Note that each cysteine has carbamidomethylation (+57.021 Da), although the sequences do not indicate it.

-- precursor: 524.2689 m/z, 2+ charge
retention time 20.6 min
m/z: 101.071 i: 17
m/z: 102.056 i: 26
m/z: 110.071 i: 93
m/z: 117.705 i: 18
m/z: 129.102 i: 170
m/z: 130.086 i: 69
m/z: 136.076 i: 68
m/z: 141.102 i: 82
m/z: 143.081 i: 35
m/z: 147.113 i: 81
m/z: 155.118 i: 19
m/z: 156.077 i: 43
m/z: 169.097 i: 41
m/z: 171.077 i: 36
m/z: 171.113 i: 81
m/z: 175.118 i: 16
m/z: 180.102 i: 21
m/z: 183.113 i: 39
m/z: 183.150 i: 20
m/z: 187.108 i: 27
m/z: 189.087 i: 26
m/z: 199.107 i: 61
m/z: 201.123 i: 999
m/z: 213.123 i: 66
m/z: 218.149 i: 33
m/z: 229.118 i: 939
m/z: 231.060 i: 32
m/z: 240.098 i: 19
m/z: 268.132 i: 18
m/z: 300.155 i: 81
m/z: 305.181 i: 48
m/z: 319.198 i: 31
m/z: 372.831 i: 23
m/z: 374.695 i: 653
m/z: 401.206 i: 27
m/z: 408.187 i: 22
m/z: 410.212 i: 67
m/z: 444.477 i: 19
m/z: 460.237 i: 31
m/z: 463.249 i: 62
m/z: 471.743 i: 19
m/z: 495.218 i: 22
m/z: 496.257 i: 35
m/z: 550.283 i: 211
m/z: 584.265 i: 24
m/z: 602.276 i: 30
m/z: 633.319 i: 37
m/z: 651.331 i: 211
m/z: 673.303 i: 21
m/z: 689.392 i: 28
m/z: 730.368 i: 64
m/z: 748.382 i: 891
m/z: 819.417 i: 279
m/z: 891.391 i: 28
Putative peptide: DLAPTSGTSAK (very high)
Mods: none
Chemical formula: C43H74N12O18
Bonds covered: 8 of 10
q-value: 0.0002
Protein match: Peroxisomal multifunctional enzyme type 2 (HSD17B4, P51659)
Species: Homo sapiens
Ions assigned:
mz,ion
147.11,y1
218.15,y2
305.18,y3
463.25,y5
550.28,y6
651.33,y7
748.38,y8
374.70,y8++
819.42,y9
410.21,y9++
229.12,b2
300.16,b3
129.10,y1-H2O
130.09,y1-NH3
633.32,y7-H2O
730.37,y8-H2O
401.21,y9-H2O++
201.12,a2
141.10,internal AP-CO
169.10,internal AP
171.08,internal TS-H2O
171.11,internal PT-CO
189.09,internal TS
199.11,internal PT

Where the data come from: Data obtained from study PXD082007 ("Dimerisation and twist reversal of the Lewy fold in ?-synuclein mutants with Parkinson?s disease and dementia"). The sample was prepared from Homo sapiens. The sample: material: brain; extract: sarkosyl-insoluble fraction; method: label-free LC-MS/MS, Q Exactive Plus. Proteolysis: trypsin. The fragmentation method was HCD.